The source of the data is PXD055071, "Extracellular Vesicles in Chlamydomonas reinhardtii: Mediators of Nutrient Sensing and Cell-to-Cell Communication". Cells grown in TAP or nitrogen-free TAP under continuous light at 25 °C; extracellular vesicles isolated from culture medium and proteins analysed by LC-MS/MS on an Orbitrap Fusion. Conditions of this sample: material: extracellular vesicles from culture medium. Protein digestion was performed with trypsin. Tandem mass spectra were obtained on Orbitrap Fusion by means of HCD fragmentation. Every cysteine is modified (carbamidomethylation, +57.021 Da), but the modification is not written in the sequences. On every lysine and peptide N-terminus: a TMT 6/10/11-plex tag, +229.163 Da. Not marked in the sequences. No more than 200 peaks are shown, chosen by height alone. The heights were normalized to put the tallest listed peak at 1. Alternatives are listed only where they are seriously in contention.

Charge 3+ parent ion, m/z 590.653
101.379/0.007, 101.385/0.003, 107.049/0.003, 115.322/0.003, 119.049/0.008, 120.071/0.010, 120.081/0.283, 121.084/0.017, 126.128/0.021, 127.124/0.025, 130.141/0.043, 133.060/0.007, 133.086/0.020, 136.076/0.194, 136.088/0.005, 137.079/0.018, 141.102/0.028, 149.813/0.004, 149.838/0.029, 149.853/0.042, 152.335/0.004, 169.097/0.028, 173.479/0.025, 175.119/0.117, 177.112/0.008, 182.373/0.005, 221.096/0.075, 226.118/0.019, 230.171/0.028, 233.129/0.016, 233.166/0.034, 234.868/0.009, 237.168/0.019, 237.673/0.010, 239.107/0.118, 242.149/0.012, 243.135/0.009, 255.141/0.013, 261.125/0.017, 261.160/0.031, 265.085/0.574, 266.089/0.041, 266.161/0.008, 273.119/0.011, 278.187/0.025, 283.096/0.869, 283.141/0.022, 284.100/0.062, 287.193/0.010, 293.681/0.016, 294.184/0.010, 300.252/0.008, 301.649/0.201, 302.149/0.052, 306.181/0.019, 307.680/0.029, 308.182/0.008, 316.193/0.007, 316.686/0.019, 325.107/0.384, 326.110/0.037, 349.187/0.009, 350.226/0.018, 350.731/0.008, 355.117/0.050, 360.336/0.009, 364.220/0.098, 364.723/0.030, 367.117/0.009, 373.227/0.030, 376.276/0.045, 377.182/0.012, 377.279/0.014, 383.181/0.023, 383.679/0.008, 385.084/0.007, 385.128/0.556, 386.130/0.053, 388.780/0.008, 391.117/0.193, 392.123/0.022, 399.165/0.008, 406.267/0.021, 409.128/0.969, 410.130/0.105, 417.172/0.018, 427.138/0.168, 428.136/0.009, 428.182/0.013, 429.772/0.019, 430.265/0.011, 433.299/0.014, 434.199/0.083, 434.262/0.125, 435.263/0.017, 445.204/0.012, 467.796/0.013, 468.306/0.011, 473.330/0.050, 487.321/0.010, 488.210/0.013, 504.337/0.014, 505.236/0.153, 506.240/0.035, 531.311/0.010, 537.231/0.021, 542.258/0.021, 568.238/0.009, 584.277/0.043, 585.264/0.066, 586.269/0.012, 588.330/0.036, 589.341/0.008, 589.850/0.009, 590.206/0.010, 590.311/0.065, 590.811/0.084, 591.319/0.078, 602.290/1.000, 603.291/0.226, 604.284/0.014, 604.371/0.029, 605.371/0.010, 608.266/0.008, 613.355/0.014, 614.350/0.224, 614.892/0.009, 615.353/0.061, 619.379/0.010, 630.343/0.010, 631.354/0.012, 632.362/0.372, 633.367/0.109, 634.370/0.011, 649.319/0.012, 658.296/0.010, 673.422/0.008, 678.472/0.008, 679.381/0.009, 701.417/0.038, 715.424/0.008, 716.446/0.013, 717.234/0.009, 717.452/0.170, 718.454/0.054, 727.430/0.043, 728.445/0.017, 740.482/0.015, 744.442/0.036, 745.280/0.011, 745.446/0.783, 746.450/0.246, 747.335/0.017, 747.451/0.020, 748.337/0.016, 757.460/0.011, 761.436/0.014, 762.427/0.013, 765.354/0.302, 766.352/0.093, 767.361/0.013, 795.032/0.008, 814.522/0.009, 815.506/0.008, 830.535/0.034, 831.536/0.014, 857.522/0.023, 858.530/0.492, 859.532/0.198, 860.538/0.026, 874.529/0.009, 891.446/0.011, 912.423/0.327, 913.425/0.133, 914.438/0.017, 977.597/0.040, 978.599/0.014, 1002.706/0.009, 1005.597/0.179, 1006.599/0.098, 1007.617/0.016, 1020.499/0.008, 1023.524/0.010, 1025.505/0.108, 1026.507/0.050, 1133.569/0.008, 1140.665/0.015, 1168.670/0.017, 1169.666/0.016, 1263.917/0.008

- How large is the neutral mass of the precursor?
  The neutral mass is 1768.937 Da, from (m/z − 1.00728) × 3.

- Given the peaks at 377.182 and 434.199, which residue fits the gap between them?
  Difference 57.017, in line with glycine (G) (residue mass 57.021).

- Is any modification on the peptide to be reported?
  No modification to report.

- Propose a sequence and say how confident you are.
  GFPTILFYPAGSDR
Match confidence: firm, 99%

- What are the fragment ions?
  120.081 -> F immonium, 121.084 -> F immonium iso1, 126.128 -> reporter, 127.124 -> reporter, 130.141 -> reporter, 136.076 -> Y immonium, 137.079 -> Y immonium iso1, 141.102 -> internal PA-CO, 169.097 -> internal PA, 175.119 -> y1, 226.118 -> internal PAG, 230.171 -> whole tag, 233.129 -> internal YP-CO, 233.166 -> internal LF-CO, 261.125 -> internal YP, 261.160 -> internal LF, 273.119 -> y2-NH3, 287.193 -> b1, 301.649 -> y6++, 302.149 -> y6++ iso1, 377.182 -> y3, 383.181 -> y7++, 383.679 -> y7++ iso1, 406.267 -> a2, 417.172 -> y4-NH3, 434.199 -> y4, 434.262 -> b2, 435.263 -> b2 iso1, 488.210 -> y5-NH3, 505.236 -> y5, 506.240 -> y5 iso1, 531.311 -> b3, 584.277 -> y6-H2O, 585.264 -> y6-NH3, 586.269 -> y6-NH3 iso1, 602.290 -> y6, 603.291 -> y6 iso1, 604.371 -> a4, 605.371 -> a4 iso1, 614.350 -> b4-H2O, 615.353 -> b4-H2O iso1, 632.362 -> b4, 633.367 -> b4 iso1, 634.370 -> b4 iso2, 717.452 -> a5, 718.454 -> a5 iso1, 727.430 -> b5-H2O, 745.446 -> b5, 746.450 -> b5 iso1, 747.335 -> y7-H2O, 747.451 -> b5 iso2, 748.337 -> y7-H2O iso1, 765.354 -> y7, 766.352 -> y7 iso1, 767.361 -> y7 iso2, 830.535 -> a6, 831.536 -> a6 iso1, 858.530 -> b6, 859.532 -> b6 iso1, 860.538 -> b6 iso2, 912.423 -> y8, 913.425 -> y8 iso1, 977.597 -> a7, 978.599 -> a7 iso1, 1005.597 -> b7, 1006.599 -> b7 iso1, 1025.505 -> y9, 1026.507 -> y9 iso1, 1140.665 -> a8, 1168.670 -> b8, 1169.666 -> b8 iso1